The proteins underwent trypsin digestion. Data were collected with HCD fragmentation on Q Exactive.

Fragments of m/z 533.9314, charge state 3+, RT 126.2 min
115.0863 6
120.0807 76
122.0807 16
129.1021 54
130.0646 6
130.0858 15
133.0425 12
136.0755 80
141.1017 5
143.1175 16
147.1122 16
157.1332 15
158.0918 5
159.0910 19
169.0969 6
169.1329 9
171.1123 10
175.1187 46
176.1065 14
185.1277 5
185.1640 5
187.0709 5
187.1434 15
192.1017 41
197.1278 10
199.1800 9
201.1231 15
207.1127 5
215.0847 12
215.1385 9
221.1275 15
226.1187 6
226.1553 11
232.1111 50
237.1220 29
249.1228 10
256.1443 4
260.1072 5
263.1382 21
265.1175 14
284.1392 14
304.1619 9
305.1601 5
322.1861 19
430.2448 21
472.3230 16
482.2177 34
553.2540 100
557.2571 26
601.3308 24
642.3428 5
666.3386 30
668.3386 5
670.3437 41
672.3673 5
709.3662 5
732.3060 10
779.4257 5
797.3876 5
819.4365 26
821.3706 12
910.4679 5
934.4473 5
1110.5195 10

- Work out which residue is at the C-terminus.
  Arginine [R].

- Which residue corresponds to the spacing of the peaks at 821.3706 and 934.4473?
  Subtraction gives 113.0767, which matches the residue mass of leucine or isoleucine (L/I) (113.0841).

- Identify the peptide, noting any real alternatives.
  YTPKDTDLLAC[Carbamidomethyl]FR (confidence 99%)

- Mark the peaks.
  y4 = 553.2540; immonium Y = 136.0755; immonium F = 120.0807; y1 = 175.1187; int. PKDTDL = 670.3437; y3 = 482.2177; y5 = 666.3386; a2 = 237.1220; int. PKDTD = 557.2571; y2 = 322.1861; int. LA-CO = 157.1332; b2 = 265.1175; immonium C(cam) = 133.0425; b7 = 821.3706; int. PK = 226.1553; y9 = 1110.5195; int. LA = 185.1277; y11++ = 668.3386; y6 = 779.4257; y2-NH3 = 305.1601; b8 = 934.4473; y1-NH3 = 158.0918